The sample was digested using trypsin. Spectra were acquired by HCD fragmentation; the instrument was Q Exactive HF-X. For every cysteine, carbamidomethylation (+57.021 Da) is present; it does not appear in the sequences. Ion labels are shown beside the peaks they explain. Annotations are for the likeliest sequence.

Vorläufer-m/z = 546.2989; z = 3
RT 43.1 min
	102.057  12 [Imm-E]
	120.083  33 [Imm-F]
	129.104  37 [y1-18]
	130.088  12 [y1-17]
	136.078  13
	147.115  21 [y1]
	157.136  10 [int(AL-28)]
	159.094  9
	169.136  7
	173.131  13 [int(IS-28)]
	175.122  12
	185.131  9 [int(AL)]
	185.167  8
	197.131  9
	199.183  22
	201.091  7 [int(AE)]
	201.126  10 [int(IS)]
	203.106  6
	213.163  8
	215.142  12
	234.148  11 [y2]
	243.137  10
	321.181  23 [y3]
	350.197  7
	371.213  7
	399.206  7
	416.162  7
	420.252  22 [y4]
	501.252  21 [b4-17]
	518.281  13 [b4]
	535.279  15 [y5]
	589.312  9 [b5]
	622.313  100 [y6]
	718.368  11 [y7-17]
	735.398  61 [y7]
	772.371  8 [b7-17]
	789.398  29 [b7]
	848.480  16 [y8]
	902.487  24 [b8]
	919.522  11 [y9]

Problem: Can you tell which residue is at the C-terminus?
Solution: Lysine (K).

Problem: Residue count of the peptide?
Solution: Peptide length = 15 residues.

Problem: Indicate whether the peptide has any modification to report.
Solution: Negative.

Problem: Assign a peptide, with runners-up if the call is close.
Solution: FKQNAEALISDVSSK
Confidence: 99%
Other contenders: none in contention

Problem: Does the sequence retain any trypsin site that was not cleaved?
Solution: 1, C-terminal to K2.

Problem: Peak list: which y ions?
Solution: y1, y2, y3, y4, y5, y6, y7, y8 and y9.

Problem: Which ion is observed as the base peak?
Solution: m/z 622.313: y6, the last 6 residues (SDVSSK), charge 1+.

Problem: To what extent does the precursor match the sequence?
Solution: The error is +17.1 ppm, given a calculated m/z of 546.2895.